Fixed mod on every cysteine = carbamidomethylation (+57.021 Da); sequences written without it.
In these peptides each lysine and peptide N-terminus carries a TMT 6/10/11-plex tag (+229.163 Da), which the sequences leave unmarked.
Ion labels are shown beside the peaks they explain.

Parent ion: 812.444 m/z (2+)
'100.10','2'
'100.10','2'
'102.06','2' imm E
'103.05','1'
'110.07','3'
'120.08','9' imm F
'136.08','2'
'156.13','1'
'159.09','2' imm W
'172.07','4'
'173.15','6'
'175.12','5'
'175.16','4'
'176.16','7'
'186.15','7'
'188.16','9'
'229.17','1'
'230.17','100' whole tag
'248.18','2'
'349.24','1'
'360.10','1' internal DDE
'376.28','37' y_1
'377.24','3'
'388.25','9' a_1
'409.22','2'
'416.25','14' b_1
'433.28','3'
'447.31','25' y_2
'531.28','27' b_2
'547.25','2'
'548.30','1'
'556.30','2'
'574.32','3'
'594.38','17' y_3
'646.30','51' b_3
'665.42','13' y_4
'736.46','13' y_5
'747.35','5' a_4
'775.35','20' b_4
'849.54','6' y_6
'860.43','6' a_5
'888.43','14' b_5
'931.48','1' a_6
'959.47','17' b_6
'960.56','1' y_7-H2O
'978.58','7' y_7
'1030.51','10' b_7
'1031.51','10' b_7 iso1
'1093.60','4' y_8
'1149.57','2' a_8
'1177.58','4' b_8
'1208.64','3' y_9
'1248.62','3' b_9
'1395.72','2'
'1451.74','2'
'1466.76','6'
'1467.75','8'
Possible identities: {"WDDELAAFAK": "99%"}
Modifications: only the fixed ones
Elemental formula: C70[13C]8H116N14[15N]2O21
Matched intensity: 83%
Bonds covered: 9 of 9
Source protein: Peptidase inhibitor 16 (Pi16, Q9ET66)
Residues: 61-70
Protein's organism: Mus musculus
Order taken from the database: none

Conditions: The biological source of the sample is Mus musculus. The sample: strain: C57BL/6 background; material: tibialis anterior muscle; health: mixed: healthy and Duchenne muscular dystrophy models; multiplexed genotypes: wild type, mdx, mdx52 (3 mice each); fraction: IEF fraction 17. Digestion of the proteins employed trypsin. Mass spectrometer Q Exactive, fragmentation HCD.